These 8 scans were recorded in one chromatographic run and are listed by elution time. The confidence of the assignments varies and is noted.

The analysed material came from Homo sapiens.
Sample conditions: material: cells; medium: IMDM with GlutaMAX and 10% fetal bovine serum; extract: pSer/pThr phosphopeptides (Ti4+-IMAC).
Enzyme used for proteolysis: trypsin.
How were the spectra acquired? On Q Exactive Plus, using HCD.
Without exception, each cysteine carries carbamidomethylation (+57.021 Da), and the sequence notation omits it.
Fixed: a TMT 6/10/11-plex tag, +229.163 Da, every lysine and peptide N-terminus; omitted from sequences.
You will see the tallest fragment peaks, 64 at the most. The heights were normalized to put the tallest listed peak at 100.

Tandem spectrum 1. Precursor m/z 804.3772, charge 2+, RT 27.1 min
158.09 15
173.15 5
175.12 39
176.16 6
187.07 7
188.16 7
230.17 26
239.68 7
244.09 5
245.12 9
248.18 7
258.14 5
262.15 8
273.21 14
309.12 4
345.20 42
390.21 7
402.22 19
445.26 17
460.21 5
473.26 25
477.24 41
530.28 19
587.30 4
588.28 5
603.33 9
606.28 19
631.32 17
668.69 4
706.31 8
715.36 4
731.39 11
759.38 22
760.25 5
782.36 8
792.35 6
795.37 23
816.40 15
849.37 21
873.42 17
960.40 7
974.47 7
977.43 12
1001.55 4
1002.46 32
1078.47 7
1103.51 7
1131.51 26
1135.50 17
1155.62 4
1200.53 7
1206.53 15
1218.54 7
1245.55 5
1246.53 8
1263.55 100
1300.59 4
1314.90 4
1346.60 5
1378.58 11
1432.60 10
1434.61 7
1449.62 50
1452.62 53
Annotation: 1263.55 [y13] | 345.20 [b1] | 477.24 [y4] | 175.12 [y1] | 1002.46 [b9] | 1131.51 [b10] | 230.17 [intact tag] | 473.26 [b3] | 795.37 [precursor-H2O 2+] | 759.38 [b6] | 849.37 [y8] | 606.28 [y5] | 402.22 [b2] | 530.28 [b4] | 1135.50 [y11] | 873.42 [b8] | 631.32 [b5] | 445.26 [a3] | 1206.53 [y12] | 816.40 [b7] | 158.09 [y1-NH3] | 977.43 [y9] | 731.39 [a6] | 603.33 [a5] | 245.12 [y2-NH3] | 262.15 [y2] | 1246.53 [y13-NH3] | 1218.54 [b11] | 960.40 [y9-NH3] | 390.21 [y3] | 1078.47 [y10] | 1200.53 [b11-H2O] | 974.47 [a9] | 1103.51 [a10] | 187.07 [internal GE] | 792.35 [y7] | 1346.60 [b12] | 1245.55 [y13-H2O] | 460.21 [y4-NH3] | 588.28 [y5-H2O] | 244.09 [internal GGE]
Likeliest peptide: DGAGTQGGEESQSR
Confidence: 99%
Could also be: n/a
Precursor error: +0.8 ppm

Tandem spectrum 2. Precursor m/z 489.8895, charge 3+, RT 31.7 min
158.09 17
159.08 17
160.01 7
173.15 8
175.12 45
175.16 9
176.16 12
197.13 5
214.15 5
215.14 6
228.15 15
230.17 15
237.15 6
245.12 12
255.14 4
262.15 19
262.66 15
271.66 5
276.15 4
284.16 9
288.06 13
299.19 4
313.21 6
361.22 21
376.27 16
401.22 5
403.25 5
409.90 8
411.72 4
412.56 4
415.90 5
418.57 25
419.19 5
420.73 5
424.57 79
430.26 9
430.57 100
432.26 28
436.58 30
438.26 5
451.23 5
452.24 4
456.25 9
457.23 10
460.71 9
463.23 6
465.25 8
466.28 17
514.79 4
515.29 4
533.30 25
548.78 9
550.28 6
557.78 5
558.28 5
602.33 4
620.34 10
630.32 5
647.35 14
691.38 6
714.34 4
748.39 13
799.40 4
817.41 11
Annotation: 175.12 [y1] | 432.26 [y4] | 533.30 [y5] | 361.22 [y3] | 262.15 [y2] | 158.09 [y1-NH3] | 228.15 [b2-H3PO4 2+] | 230.17 [intact tag] | 647.35 [y6] | 748.39 [y7] | 245.12 [y2-NH3] | 817.41 [y8-H3PO4] | 457.23 [precursor-H3PO4 3+] | 419.19 [b5-H3PO4 2+] | 630.32 [y6-NH3] | 515.29 [y5-H2O]
Likeliest peptide: S(ph)RS(ph)TNTAVSR
Confidence: 80%
Could also be: S(ph)RST(ph)NTAVSR, probability 15%
These differ only in where the modification sits.

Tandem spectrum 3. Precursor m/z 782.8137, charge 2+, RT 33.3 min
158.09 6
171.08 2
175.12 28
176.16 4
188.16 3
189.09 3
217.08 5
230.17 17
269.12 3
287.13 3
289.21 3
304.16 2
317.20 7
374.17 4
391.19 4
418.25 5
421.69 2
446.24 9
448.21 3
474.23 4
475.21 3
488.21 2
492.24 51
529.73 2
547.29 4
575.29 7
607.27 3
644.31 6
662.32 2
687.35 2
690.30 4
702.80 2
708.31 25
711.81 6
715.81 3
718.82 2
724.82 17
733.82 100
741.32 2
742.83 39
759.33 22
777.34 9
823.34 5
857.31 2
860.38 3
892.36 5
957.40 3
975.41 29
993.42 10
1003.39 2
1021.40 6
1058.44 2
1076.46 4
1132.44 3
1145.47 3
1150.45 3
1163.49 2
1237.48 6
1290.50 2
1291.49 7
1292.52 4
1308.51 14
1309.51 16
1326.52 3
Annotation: 733.82 [precursor-H3PO4 2+] | 492.24 [y4] | 975.41 [b7-H3PO4] | 175.12 [y1] | 708.31 [y6] | 759.33 [b5-H3PO4] | 230.17 [intact tag] | 446.24 [b2] | 317.20 [b1] | 575.29 [b3] | 1021.40 [y9-H3PO4] | 158.09 [y1-NH3] | 644.31 [b4-H3PO4] | 892.36 [y8-H3PO4] | 217.08 [internal DT] | 418.25 [a2] | 823.34 [y7] | 1076.46 [b8-H3PO4] | 1292.52 [b10-H3PO4] | 474.23 [y4-H2O] | 391.19 [y3] | 374.17 [y3-NH3] | 690.30 [y6-H2O] | 547.29 [a3] | 289.21 [a1] | 287.13 [y2-NH3] | 1150.45 [y10-H3PO4] | 475.21 [y4-NH3] | 860.38 [b6-H3PO4] | 189.09 [internal TS] | 607.27 [y5] | 304.16 [y2] | 1163.49 [b9-H3PO4] | 857.31 [b5] | 171.08 [internal TS-H2O]
Likeliest peptide: SEES(ph)DTDTSER
Confidence: 99%
Could also be: n/a
Precursor error: -0.8 ppm

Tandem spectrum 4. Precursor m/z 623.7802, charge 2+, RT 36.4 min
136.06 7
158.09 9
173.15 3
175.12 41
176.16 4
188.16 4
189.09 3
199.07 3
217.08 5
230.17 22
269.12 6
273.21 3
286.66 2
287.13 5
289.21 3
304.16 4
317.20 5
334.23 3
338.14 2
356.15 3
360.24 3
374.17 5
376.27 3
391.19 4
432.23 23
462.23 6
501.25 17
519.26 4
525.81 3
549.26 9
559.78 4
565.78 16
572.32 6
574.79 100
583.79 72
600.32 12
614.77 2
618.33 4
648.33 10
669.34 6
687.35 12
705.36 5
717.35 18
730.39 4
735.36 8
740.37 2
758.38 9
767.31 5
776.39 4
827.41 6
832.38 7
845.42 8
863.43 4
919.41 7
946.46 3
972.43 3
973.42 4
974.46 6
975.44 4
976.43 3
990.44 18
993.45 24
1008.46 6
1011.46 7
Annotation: 574.79 [precursor-H3PO4 2+] | 175.12 [y1] | 432.23 [b2] | 230.17 [intact tag] | 717.35 [y7-H3PO4] | 501.25 [b3-H3PO4] | 687.35 [b5-H3PO4] | 600.32 [b4-H3PO4] | 648.33 [y6] | 158.09 [y1-NH3] | 549.26 [y5] | 758.38 [b6-H3PO4] | 845.42 [b7-H3PO4] | 832.38 [y8-H3PO4] | 462.23 [y4] | 974.46 [b8-H3PO4] | 317.20 [b1] | 217.08 [internal SE] | 767.31 [b5-H2O] | 287.13 [y2-NH3] | 374.17 [y3-NH3] | 304.16 [y2] | 391.19 [y3] | 289.21 [a1] | 199.07 [internal SE-H2O] | 189.09 [internal SE-CO] | 614.77 [precursor-H2O 2+]
Likeliest peptide: SDS(ph)VSASER
Confidence: 95%
Could also be: n/a
Precursor error: +1.4 ppm

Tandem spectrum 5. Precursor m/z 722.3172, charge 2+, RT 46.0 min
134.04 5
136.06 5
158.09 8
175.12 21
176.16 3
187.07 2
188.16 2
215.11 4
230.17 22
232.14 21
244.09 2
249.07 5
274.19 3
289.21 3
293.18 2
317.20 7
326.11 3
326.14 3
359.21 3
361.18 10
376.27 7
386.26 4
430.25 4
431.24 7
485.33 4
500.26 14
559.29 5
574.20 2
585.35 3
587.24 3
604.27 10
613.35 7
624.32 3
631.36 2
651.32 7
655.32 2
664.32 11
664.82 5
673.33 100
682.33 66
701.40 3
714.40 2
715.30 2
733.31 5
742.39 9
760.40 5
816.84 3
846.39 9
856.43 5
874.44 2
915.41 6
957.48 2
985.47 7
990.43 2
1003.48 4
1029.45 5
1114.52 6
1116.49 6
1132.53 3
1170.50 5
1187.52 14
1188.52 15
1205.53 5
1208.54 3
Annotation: 673.33 [precursor-H3PO4 2+] | 230.17 [intact tag] | 232.14 [y2] | 175.12 [y1] | 500.26 [b3-H3PO4] | 604.27 [y5] | 361.18 [y3] | 846.39 [y7] | 742.39 [b5-H3PO4] | 158.09 [y1-NH3] | 985.47 [b7-H3PO4] | 613.35 [b4-H3PO4] | 431.24 [b2] | 317.20 [b1] | 1114.52 [b8-H3PO4] | 915.41 [y8-H3PO4] | 856.43 [b6-H3PO4] | 1029.45 [y9-H3PO4] | 733.31 [y6] | 215.11 [y2-NH3] | 289.21 [a1] | 587.24 [y5-NH3] | 715.30 [y6-H2O] | 244.09 [internal EN] | 187.07 [internal EG]
Likeliest peptide: SNS(ph)LENEEGR
Confidence: 99%
Could also be: n/a
Precursor error: -3.0 ppm

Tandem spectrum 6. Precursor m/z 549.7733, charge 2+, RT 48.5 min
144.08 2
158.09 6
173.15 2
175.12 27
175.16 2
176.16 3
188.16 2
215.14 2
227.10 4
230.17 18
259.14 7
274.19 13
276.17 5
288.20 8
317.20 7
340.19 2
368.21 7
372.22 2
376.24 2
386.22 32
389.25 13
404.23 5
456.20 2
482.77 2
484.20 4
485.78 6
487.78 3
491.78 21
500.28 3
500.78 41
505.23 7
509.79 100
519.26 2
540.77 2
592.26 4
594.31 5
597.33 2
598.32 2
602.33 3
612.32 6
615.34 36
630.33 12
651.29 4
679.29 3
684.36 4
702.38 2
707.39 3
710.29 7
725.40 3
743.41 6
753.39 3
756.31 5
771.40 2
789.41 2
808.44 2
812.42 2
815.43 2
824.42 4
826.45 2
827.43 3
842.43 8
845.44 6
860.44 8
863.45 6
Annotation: 500.78 [precursor-H3PO4 2+] | 615.34 [y5] | 386.22 [b2-H3PO4] | 175.12 [y1] | 230.17 [intact tag] | 389.25 [y3] | 259.14 [y2-NH3] | 317.20 [b1] | 710.29 [b4] | 158.09 [y1-NH3] | 612.32 [b4-H3PO4] | 276.17 [y2] | 484.20 [b2] | 227.10 [internal PE] | 684.36 [y6-H3PO4] | 500.28 [y4-H2O] | 725.40 [b5-H3PO4] | 372.22 [y3-NH3] | 597.33 [y5-H2O] | 598.32 [y5-NH3] | 456.20 [a2] | 826.45 [b6-H3PO4] | 340.19 [internal PEL] | 215.14 [internal LT] | 540.77 [precursor-H2O 2+]
Likeliest peptide: SS(ph)PELTR
Confidence: 98%
Could also be: n/a
Precursor error: -0.0 ppm

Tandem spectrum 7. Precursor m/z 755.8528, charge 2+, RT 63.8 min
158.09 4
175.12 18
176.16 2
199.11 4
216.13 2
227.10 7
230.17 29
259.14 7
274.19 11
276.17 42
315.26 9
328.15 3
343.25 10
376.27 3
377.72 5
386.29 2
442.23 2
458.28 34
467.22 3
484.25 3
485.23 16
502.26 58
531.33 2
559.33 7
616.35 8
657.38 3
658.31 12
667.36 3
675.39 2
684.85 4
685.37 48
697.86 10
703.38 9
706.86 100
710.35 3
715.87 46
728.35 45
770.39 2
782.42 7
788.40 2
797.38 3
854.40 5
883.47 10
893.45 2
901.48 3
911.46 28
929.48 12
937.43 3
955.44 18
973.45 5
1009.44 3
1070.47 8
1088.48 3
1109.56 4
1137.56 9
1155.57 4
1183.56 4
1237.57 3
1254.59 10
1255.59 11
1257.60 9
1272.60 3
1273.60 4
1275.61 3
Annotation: 706.86 [precursor-H3PO4 2+] | 502.26 [y4] | 685.37 [b5-H3PO4] | 728.35 [y6] | 276.17 [y2] | 458.28 [b2] | 230.17 [intact tag] | 911.46 [b7-H3PO4] | 175.12 [y1] | 955.44 [y9-H3PO4] | 485.23 [y4-NH3] | 343.25 [b1] | 1137.56 [b9-H3PO4] | 315.26 [a1] | 1070.47 [y10-H3PO4] | 616.35 [b4] | 782.42 [b6-H3PO4] | 227.10 [internal PE] | 259.14 [y2-NH3] | 559.33 [b3] | 854.40 [y8-H3PO4] | 158.09 [y1-NH3] | 199.11 [internal PE-CO] | 797.38 [y7-H3PO4] | 1009.44 [b7] | 1088.48 [b8-H2O] | 328.15 [internal PET] | 484.25 [y4-H2O] | 710.35 [y6-H2O] | 531.33 [a3]
Likeliest peptide: LDTGS(ph)PEPETR
Confidence: 99%
Could also be: n/a
Precursor error: -0.3 ppm

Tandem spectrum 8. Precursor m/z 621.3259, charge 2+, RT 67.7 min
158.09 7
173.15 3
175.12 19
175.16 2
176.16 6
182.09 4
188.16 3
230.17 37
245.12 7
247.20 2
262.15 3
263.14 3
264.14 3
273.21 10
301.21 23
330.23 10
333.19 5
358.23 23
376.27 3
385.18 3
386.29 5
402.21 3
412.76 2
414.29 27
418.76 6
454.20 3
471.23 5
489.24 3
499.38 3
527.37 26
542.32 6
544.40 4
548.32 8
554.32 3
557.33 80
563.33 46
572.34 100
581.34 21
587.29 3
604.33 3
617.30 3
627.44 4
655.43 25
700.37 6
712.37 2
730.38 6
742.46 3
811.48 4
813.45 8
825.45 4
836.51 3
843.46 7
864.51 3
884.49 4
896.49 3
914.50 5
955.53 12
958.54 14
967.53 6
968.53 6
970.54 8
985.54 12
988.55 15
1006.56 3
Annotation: 572.34 [precursor-H3PO4 2+] | 230.17 [intact tag] | 414.29 [b2] | 527.37 [b3] | 655.43 [b4] | 301.21 [b1] | 175.12 [y1] | 273.21 [a1] | 843.46 [y8-H3PO4] | 158.09 [y1-NH3] | 245.12 [y2-NH3] | 730.38 [y7-H3PO4] | 386.29 [a2] | 333.19 [y3] | 471.23 [y8 2+] | 811.48 [b6-H3PO4] | 627.44 [a4] | 262.15 [y2] | 499.38 [a3] | 489.24 [y5-H3PO4] | 742.46 [b5] | 617.30 [y6-H3PO4] | 402.21 [y4-H3PO4]
Likeliest peptide: ALLQSS(ph)ASR
Confidence: 98%
Could also be: n/a
Precursor error: -0.6 ppm